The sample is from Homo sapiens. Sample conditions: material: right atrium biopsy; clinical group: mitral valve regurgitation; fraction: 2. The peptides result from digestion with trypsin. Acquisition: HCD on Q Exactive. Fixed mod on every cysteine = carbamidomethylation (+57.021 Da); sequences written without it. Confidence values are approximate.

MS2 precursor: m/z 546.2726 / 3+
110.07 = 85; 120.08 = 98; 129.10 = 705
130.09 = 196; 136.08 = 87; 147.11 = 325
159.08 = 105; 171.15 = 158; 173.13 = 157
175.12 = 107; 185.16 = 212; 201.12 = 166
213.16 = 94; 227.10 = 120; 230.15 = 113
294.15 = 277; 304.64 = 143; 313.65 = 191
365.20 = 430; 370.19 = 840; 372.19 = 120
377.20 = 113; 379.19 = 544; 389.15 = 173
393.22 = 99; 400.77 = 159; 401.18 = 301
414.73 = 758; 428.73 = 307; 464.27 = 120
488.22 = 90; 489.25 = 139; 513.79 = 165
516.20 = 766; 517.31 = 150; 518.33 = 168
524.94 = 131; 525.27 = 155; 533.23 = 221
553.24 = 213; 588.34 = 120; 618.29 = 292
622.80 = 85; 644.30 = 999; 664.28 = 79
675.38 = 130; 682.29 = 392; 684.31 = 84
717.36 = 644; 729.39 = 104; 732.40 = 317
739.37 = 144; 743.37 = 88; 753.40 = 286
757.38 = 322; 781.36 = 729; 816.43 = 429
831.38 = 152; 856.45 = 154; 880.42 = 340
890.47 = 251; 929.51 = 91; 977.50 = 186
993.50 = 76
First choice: REDDKLVVECVM(+15.99)K - 0.99
PTMs: oxidation on M12; Precursor neutral mass: 1635.796 Da; Order not fixed by the main ion series: R1-D3
Annotated peaks: y1 (147.11); y2 (294.15); y3 (393.22); y4 (553.24); y5 (682.29); y6 (781.36); y7 (880.42); y8 (993.50); b3 (401.18); b4 (516.20); b5 (644.30); b6 (757.38); b6++ (379.19); b7 (856.45); b7++ (428.73); b10++ (622.80); y1-H2O (129.10); y1-NH3 (130.09); y2-CH4SO (230.15); y4-CH4SO (489.25); y5-CH4SO (618.29); y5-H2O (664.28); y6-CH4SO (717.36); y7-CH4SO (816.43); y8-CH4SO (929.51); b5-H2O++ (313.65); b6-H2O (739.37); b6-H2O++ (370.19); a6 (729.39); precursor-CH4SO+++ (524.94); int(LV-CO) (185.16); int(LV) (213.16); int(VEC) (389.15); int(VVEC) (488.22); precursor-CH4SO+++ isotope (525.27)